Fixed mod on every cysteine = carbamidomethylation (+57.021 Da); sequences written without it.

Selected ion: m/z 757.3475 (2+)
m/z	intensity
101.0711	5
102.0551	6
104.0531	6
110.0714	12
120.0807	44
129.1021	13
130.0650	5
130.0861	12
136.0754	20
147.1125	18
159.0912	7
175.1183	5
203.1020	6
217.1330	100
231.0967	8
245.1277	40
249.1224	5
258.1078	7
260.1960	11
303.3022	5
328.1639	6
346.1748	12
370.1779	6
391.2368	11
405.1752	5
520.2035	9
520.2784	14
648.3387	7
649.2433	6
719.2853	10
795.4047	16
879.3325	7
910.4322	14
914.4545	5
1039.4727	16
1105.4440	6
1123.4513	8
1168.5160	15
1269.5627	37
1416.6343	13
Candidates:
- PFTEEDFQEMIK	0.99
Chemical formula: C68H100N14O23S; Calculated mass: 1512.6806 Da; Mass error: -0.1 ppm; Cleavages seen: 11 of 11; Source protein: MAGUK p55 subfamily member 7 (MPP7, Q5T2T1); Observed mass: 1512.680 Da
Peaks accounted for: 147.1125 y1 +K; 260.1960 y2 +I; 391.2368 y3 +M; 520.2784 y4 +E; 648.3387 y5 +Q; 795.4047 y6 +F; 910.4322 y7 +D; 1039.4727 y8 +E; 1168.5160 y9 +E; 1269.5627 y10 +T; 1416.6343 y11 +F; 245.1277 b2 +PF; 346.1748 b3 +T; 719.2853 b6 +EED; 1123.4513 b9 +FQE; 129.1021 y1-H2O; 130.0861 y1-NH3; 328.1639 b3-H2O; 1105.4440 b9-H2O; 217.1330 a2; 203.1020 TE-CO internal; 231.0967 TE internal; 249.1224 FT internal; 258.1078 QE internal; 405.1752 FQE internal; 520.2035 EDFQ internal; 101.0711 imm. Q; 102.0551 imm. E; 104.0531 imm. M; 120.0807 imm. F

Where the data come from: Organism of origin: Homo sapiens. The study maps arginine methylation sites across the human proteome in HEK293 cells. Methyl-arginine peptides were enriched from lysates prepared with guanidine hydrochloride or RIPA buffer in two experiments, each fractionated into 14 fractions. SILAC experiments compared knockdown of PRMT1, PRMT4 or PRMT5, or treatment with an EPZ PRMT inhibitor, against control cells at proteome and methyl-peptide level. Conditions of this sample: strain: HEK293; material: cells; extract: total proteome; method: SILAC labelling; fraction: 05. Proteolysis: trypsin. Fragmentation: HCD.